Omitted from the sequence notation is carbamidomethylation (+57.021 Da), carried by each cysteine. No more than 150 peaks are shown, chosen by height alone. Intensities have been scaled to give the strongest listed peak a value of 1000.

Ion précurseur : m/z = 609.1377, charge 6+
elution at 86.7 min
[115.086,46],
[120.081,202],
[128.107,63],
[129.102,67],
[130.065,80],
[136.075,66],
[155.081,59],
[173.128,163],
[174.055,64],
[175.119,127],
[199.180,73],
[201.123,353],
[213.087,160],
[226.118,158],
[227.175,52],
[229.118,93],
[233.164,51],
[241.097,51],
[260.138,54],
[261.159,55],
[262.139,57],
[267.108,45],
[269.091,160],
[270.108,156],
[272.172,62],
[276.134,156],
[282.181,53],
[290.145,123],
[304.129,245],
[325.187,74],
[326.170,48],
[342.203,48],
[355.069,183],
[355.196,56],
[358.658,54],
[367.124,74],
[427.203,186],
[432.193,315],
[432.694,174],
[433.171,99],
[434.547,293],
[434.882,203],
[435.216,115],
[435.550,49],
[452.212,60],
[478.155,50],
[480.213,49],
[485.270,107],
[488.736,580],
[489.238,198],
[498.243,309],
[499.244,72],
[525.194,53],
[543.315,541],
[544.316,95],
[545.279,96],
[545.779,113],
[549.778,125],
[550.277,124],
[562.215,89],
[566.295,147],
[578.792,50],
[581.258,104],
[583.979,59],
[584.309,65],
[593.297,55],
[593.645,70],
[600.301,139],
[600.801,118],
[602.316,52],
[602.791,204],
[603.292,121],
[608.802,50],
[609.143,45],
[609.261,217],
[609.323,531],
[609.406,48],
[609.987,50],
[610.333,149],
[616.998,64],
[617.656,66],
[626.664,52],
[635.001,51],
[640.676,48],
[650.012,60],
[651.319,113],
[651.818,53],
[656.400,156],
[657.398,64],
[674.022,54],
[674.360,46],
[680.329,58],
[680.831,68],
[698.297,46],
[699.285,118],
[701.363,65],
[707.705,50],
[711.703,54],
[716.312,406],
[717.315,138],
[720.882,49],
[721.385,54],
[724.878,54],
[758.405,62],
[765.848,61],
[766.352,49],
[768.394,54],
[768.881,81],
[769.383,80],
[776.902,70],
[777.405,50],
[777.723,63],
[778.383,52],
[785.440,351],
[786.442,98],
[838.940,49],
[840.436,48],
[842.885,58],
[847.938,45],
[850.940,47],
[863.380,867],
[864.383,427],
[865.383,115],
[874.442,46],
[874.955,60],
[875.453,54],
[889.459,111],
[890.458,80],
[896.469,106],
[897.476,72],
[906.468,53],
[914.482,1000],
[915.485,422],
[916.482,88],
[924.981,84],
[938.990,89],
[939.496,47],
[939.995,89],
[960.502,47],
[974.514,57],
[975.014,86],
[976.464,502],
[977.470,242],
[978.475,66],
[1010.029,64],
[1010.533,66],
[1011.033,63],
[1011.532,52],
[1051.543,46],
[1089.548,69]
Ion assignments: 175.119 [y1], 290.145 [y2], 427.203 [y3], 498.243 [y4], 716.312 [y5], 358.658 [y5++], 863.380 [y6], 432.193 [y6++], 976.464 [y7], 488.736 [y7++], 1089.548 [y8], 545.279 [y8++], 602.791 [y9++], 651.319 [y10++], 434.547 [y10+++], 765.848 [y13++], 201.123 [b2], 566.295 [b5], 906.468 [b8], 776.902 [b13++], 889.459 [b15++], 938.990 [b16++], 974.514 [b17++], 650.012 [b17+++], 1010.029 [b18++], 698.297 [y5-H2O], 699.285 [y5-NH3], 842.885 [y15-H2O++], 282.181 [b3-H2O], 768.394 [b13-NH3++], 173.128 [a2], 155.081 [internal GP], 199.180 [internal II-CO], 213.087 [internal PD], 226.118 [internal PQ], 227.175 [internal II], 229.118 [internal VE], 233.164 [internal IF-CO], 261.159 [internal IF], 267.108 [internal EH], 270.108 [internal DGP], 325.187 [internal PQV], 326.170 [internal PDI], 342.203 [internal DII], 120.081 [Imm-F], 432.694 [y6++ M+1], 434.882 [y10+++ M+1], 435.216 [y10+++ M+2], 435.550 [y10+++ M+3], 489.238 [y7++ M+1], 499.244 [y4 M+1], 545.779 [y8++ M+1], 603.292 [y9++ M+1], 651.818 [y10++ M+1], 717.315 [y5 M+1], 766.352 [y13++ M+1], 777.405 [b13++ M+1], 864.383 [y6 M+1], 865.383 [y6 M+2], 939.496 [b16++ M+1], 939.995 [b16++ M+2], 975.014 [b17++ M+1], 977.470 [y7 M+1], 978.475 [y7 M+2], 1010.533 [b18++ M+1], 1011.033 [b18++ M+2], 1011.532 [b18++ M+3]
Match: VTVEHPDKLEEKFPQVAATGDGPDIIFW[+31.9898]AHDR
Match confidence: good, 90%
Lower-ranked matches: none in contention
Modified residues: dioxidation on W28
Chemical formula: C164H245N43O52
Precursor mass error: -0.6 ppm
Source protein: Maltose/maltodextrin-binding periplasmic protein (malE, P0AEX9)
Residues: 61-92
Neutral mass: 3648.783 Da
Residues whose order the peaks leave open: V1-T2, V3-H5, P6-K8, L9-F13, P14-Q15, G20-G22

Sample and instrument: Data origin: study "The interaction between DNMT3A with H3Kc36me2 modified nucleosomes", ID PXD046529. Taxonomy: Homo sapiens. Conditions of this sample: material: recombinant DNMT3A1 (1-427) in complex with H3Kc36me2 nucleosomes; treatment: EDC/sulfo-NHS cross-linking; extract: gel bands above DNMT3A1 1-427, tryptic digest. The protease used was trypsin. Note that the instrument was Orbitrap Fusion Lumos.